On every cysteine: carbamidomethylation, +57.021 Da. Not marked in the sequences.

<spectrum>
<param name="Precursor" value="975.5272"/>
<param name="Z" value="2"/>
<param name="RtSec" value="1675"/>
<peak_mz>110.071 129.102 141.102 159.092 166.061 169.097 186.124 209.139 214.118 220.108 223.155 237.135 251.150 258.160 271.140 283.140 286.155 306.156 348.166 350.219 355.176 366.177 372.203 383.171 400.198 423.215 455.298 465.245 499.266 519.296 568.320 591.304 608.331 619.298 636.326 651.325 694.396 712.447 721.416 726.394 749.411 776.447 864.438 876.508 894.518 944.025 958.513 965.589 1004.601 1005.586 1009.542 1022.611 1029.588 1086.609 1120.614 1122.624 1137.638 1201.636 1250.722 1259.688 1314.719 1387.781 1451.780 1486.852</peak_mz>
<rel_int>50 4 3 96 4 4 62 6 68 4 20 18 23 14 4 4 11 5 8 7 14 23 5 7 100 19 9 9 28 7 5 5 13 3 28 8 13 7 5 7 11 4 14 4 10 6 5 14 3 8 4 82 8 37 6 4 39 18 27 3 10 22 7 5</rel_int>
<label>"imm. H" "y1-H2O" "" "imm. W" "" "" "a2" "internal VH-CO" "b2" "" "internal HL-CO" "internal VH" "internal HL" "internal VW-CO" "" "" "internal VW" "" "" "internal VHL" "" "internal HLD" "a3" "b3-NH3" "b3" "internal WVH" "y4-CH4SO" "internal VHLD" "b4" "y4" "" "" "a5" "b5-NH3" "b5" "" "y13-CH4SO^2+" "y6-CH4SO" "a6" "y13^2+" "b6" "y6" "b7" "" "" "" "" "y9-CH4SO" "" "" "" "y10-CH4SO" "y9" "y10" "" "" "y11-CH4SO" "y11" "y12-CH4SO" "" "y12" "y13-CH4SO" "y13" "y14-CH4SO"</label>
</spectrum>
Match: NVWVHLDGPGVTRPM[Oxidation]KK - almost certain
Modified residues: oxidation on M15 | Elemental formula: C87H140N26O23S | Theoretical neutral mass: 1949.0305 Da | Precursor error: +4.8 ppm | Matched intensity: 89% | Protein match: Coagulation factor XIII A chain (F13A1, P00488) | Location: 663-679 | Species: Homo sapiens | Order not shown by the fragments: N1-V2, P9-V11, T12-R13, P14-K17

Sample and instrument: In terms of species, the sample is from Homo sapiens. Conditions of this sample: clinical group: histologically normal; time: adult; material: platelets; extract: SDS-PAGE gel protein fractionation; method: gel fractionation, LTQ Orbitrap Velos; fraction: 32. The peptides result from digestion with trypsin. Fragmentation: HCD.